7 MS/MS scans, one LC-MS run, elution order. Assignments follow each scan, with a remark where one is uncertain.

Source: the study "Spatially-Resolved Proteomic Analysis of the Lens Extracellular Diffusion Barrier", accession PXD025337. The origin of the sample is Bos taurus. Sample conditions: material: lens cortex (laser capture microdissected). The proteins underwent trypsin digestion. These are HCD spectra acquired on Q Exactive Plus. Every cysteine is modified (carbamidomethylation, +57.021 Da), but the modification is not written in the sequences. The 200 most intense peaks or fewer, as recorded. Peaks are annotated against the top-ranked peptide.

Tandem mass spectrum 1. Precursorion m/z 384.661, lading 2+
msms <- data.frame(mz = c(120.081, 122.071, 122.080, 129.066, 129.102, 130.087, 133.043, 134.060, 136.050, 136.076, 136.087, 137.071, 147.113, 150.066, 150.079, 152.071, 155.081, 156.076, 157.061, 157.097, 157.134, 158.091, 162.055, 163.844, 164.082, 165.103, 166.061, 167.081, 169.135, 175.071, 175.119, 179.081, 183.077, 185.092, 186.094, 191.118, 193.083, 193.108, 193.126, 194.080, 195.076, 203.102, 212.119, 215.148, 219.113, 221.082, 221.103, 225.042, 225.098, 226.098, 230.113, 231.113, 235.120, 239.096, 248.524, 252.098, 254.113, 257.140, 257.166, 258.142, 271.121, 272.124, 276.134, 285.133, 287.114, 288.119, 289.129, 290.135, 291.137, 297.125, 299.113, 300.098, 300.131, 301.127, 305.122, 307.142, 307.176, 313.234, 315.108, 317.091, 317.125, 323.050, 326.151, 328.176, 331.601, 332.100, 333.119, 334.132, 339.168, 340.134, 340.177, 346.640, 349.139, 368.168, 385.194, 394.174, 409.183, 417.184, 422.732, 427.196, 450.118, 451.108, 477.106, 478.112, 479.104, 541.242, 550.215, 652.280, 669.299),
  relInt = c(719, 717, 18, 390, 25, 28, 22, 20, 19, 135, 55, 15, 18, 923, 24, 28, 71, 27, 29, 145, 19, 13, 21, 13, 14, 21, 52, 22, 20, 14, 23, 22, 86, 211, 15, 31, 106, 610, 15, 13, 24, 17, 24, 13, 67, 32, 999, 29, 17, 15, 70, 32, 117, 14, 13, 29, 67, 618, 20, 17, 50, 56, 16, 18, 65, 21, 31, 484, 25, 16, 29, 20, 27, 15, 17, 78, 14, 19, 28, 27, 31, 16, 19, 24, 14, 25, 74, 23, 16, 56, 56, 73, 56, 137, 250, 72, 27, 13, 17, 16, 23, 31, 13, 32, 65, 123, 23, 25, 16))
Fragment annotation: no ion series assigned
Best hit: no reliable match

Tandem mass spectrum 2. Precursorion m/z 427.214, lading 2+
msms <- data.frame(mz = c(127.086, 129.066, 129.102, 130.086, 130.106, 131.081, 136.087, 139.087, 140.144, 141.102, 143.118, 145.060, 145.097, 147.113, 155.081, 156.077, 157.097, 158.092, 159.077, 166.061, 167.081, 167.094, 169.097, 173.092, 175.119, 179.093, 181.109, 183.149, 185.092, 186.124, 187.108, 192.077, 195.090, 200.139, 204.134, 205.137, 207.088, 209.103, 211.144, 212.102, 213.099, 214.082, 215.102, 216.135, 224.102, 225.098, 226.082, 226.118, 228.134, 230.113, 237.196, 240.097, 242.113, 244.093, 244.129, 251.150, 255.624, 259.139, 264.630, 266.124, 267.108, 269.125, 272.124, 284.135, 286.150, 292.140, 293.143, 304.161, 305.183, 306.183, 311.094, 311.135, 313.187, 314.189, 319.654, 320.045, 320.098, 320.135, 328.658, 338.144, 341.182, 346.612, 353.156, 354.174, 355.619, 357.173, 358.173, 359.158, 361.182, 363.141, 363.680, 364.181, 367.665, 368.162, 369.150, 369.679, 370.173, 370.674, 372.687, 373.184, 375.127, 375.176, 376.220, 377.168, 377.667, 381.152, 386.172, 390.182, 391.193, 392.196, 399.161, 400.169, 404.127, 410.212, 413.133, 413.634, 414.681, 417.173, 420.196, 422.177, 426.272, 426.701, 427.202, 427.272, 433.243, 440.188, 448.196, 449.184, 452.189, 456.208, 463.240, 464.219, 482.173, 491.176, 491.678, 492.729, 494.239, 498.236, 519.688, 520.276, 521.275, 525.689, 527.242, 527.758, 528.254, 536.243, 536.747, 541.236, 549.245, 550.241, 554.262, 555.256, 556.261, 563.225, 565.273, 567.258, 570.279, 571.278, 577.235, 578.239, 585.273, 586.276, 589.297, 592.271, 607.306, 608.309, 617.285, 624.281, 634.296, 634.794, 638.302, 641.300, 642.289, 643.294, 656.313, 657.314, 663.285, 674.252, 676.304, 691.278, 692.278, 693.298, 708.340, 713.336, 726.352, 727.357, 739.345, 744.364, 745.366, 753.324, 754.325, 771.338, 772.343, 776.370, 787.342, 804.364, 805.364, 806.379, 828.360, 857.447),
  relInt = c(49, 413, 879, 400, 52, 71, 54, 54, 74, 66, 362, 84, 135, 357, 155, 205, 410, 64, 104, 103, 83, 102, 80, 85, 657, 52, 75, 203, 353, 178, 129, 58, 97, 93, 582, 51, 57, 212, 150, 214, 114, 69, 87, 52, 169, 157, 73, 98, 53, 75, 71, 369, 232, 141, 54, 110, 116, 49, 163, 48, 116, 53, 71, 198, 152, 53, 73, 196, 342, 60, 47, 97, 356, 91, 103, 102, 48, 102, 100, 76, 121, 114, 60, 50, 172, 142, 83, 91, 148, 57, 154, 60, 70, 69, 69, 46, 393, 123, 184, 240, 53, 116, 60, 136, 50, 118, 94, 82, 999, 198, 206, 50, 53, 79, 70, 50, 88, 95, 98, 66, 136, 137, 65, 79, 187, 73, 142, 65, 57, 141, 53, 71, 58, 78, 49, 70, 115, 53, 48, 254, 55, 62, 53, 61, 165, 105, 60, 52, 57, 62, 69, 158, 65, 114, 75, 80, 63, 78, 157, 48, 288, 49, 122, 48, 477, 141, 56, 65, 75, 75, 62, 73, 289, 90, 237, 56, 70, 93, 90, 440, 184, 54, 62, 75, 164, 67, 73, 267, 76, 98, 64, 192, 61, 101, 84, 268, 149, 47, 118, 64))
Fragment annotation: 175.119 -> y1 +R | 304.161 -> y2 +E | 391.193 -> y3 +S | 554.262 -> y4 +Y | 186.124 -> b2 +KG | 158.092 -> y1-NH3 | 286.150 -> y2-H2O | 373.184 -> y3-H2O | 536.243 -> y4-H2O | 169.097 -> b2-NH3 | 392.196 -> y3 isotope
Best hit: KGNYSER - very low

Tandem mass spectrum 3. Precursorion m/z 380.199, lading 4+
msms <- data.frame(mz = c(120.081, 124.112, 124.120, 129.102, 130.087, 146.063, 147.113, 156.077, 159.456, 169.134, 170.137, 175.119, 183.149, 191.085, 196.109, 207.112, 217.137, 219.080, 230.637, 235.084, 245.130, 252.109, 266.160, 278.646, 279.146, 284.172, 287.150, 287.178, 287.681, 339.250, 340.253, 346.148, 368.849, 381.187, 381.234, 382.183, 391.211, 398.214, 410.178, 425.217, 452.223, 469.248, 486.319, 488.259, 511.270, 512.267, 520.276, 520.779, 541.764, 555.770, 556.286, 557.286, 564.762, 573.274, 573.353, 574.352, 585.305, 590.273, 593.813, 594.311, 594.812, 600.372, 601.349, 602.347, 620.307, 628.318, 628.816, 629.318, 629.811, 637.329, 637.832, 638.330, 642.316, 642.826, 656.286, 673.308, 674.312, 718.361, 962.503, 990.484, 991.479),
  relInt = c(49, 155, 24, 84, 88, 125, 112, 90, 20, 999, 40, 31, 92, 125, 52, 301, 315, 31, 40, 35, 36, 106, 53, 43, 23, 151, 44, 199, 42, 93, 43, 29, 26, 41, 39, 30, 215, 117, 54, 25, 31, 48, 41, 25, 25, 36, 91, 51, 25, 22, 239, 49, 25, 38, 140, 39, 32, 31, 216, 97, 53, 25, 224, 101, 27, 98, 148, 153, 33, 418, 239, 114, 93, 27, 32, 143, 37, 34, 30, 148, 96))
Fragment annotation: no ion series assigned
Best hit: unassigned

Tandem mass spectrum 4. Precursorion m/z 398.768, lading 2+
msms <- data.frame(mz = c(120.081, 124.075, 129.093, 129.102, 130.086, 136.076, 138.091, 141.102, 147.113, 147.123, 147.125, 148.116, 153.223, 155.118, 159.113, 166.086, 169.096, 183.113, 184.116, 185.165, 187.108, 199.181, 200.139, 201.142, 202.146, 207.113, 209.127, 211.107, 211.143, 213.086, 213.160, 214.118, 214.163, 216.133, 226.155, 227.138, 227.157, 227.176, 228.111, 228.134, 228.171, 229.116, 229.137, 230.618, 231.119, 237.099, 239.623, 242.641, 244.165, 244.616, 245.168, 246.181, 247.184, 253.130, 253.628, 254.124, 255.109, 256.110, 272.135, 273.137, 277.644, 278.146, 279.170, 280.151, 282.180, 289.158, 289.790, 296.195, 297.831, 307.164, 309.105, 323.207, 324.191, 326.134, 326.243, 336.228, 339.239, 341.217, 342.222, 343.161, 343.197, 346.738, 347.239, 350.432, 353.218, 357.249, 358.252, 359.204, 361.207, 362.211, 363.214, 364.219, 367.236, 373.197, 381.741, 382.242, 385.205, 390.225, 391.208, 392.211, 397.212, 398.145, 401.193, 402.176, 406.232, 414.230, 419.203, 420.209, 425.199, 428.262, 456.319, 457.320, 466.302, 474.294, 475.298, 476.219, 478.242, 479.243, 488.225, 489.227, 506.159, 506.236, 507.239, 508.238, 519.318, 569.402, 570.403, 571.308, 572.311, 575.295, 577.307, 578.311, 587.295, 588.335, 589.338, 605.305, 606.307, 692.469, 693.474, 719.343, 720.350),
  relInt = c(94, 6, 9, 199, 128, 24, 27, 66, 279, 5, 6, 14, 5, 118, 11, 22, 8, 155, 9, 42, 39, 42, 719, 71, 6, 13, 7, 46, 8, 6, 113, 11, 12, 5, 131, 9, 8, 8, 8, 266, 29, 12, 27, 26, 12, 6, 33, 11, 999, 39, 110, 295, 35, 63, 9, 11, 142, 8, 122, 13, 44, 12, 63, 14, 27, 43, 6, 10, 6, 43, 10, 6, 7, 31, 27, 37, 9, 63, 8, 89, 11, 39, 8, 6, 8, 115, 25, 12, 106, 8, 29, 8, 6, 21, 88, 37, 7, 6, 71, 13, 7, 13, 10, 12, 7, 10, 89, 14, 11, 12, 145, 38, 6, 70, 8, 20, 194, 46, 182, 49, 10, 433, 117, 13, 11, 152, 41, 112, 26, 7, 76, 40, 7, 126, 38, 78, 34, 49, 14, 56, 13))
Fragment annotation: 147.113 -> y1 +K | 244.165 -> y2 +P | 357.249 -> y3 +I | 456.319 -> y4 +V | 569.402 -> y5 +I | 228.134 -> b2 +NL | 341.217 -> b3 +I | 129.102 -> y1-H2O | 130.086 -> y1-NH3 | 226.155 -> y2-H2O | 227.138 -> y2-NH3 | 339.239 -> y3-H2O | 211.107 -> b2-NH3 | 323.207 -> b3-H2O | 324.191 -> b3-NH3 | 200.139 -> a2 | 185.165 -> int. IV-CO | 199.181 -> int. LI-CO | 211.143 -> int. IP | 213.160 -> int. IV | 227.176 -> int. LI | 326.243 -> int. LIV | 148.116 -> y1 isotope | 201.142 -> a2 isotope | 202.146 -> a2 2nd isotope | 214.163 -> int. IV isotope | 227.157 -> y2-H2O isotope | 229.137 -> b2 isotope | 245.168 -> y2 isotope | 342.222 -> b3 isotope | 358.252 -> y3 isotope | 457.320 -> y4 isotope | 570.403 -> y5 isotope
Best hit: NLIVIPK - moderate
Probable second peptide in the scan: DRFSVNLDVK [z=3] - 246.181 -> y2 | 272.135 -> b2 | 361.207 -> y3 | 419.203 -> b3 | 474.294 -> y4 | 506.236 -> b4 | 588.335 -> y5 | 605.305 -> b5 | 719.343 -> b6

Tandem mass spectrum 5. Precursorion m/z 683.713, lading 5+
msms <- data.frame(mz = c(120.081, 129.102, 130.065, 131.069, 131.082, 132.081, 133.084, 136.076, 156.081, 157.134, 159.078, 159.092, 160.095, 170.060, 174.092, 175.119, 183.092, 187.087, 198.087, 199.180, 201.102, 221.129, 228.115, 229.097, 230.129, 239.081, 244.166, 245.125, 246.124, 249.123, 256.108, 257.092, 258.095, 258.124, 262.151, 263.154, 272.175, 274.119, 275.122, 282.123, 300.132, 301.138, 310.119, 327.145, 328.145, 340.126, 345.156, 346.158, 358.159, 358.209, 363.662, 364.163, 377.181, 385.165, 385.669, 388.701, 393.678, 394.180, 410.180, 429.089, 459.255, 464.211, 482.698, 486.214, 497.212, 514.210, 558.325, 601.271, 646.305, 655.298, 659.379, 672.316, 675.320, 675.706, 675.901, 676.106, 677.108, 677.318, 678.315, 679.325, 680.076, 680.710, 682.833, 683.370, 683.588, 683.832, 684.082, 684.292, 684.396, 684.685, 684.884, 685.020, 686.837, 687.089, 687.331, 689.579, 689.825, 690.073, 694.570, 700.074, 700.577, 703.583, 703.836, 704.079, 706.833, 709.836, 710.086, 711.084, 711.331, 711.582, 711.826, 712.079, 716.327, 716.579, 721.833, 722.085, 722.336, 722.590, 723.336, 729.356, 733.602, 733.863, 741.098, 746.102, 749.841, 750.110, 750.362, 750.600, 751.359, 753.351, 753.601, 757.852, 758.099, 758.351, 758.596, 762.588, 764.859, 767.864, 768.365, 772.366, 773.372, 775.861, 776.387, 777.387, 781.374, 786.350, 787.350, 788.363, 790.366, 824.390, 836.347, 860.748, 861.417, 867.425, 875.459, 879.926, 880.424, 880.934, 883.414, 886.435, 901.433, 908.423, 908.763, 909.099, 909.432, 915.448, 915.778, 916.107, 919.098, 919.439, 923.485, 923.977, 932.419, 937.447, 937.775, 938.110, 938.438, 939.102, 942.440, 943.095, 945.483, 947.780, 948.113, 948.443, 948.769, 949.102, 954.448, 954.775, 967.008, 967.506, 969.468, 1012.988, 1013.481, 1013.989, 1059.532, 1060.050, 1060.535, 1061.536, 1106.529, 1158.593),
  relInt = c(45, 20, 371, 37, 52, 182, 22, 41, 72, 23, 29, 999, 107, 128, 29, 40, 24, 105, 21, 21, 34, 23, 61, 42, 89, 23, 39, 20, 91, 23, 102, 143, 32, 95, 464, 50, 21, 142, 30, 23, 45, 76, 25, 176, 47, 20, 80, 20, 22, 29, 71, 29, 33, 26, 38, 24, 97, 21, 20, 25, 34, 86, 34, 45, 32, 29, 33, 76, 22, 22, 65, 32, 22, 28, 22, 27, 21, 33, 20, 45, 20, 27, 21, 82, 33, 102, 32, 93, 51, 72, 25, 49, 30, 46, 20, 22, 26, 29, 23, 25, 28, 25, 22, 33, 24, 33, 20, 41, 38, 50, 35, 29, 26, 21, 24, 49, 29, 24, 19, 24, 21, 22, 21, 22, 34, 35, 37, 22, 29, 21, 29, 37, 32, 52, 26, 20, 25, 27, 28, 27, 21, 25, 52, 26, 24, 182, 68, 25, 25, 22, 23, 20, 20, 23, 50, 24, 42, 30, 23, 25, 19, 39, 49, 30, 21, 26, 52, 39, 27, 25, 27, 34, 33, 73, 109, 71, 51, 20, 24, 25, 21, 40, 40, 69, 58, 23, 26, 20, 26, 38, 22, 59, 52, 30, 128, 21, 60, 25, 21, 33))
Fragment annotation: no ion series assigned
Best hit: no peptide assigned

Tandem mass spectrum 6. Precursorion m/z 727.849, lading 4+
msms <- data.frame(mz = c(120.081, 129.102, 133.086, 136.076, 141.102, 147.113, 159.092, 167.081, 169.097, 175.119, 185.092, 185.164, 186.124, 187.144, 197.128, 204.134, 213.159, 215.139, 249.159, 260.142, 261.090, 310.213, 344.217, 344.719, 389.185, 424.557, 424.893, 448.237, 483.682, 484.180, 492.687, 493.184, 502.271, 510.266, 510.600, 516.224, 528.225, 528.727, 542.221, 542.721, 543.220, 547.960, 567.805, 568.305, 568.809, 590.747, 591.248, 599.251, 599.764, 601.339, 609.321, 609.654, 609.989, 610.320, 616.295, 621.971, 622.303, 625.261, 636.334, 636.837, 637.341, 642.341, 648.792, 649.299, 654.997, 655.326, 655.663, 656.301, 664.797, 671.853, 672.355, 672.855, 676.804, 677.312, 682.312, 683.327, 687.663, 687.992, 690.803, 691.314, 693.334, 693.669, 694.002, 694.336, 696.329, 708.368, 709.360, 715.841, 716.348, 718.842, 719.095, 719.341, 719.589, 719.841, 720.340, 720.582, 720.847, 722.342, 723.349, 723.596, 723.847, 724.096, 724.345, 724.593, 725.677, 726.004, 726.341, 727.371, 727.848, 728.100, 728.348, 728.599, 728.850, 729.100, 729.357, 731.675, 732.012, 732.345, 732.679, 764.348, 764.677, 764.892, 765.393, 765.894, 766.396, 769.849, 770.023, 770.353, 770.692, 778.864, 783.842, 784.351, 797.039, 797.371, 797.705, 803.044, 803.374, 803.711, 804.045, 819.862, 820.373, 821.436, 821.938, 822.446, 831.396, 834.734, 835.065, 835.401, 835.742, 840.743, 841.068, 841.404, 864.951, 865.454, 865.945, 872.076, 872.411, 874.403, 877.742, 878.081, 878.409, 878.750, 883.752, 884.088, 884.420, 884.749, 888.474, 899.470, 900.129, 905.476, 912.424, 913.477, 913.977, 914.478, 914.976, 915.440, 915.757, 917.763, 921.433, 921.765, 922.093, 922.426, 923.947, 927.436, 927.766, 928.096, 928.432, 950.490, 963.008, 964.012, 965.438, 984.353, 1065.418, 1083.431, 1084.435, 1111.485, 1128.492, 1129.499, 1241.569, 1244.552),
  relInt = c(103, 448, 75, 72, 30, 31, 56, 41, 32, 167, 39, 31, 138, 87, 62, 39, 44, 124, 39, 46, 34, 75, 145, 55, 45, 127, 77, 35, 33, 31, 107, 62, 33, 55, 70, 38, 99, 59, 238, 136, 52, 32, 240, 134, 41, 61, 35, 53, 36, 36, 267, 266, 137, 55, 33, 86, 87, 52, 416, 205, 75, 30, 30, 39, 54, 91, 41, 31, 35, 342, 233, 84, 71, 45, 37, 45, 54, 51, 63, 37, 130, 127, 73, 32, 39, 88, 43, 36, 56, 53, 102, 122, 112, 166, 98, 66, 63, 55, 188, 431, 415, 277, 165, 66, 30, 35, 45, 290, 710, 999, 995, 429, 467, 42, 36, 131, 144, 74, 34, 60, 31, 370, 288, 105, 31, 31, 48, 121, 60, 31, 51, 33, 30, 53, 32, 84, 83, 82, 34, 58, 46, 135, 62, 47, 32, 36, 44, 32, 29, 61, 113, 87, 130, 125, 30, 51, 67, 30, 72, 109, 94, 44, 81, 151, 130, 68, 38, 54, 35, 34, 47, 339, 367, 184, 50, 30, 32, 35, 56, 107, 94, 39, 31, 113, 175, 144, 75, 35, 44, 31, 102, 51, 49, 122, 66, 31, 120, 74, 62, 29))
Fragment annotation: no ion series assigned
Best hit: no reliable match

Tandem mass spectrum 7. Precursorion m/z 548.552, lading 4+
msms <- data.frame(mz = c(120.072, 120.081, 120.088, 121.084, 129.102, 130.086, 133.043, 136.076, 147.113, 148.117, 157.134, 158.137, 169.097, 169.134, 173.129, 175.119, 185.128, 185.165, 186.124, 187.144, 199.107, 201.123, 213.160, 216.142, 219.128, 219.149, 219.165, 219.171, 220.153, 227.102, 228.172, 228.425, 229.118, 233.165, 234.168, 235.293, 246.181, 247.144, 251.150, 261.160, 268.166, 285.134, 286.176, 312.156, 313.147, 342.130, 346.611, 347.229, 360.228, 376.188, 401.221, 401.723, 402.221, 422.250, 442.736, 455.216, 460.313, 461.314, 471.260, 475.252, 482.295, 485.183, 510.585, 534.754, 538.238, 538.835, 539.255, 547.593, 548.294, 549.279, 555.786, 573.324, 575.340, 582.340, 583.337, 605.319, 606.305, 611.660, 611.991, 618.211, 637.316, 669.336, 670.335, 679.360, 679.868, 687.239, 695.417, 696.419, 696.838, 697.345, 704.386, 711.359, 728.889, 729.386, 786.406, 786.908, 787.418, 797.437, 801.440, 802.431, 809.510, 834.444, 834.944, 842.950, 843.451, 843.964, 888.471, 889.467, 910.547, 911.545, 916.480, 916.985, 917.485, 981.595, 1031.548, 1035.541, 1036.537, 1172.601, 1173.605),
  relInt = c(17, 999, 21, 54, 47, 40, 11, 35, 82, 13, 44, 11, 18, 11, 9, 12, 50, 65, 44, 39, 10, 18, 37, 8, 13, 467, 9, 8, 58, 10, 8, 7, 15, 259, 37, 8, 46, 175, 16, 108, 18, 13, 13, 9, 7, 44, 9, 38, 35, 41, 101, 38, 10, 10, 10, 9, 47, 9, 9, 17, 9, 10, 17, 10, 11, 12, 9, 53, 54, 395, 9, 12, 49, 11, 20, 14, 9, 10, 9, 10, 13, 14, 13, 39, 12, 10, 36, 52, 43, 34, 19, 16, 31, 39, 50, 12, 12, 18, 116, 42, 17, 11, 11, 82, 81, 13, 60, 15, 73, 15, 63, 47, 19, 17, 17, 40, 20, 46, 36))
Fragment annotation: no ion series assigned
Best hit: unknown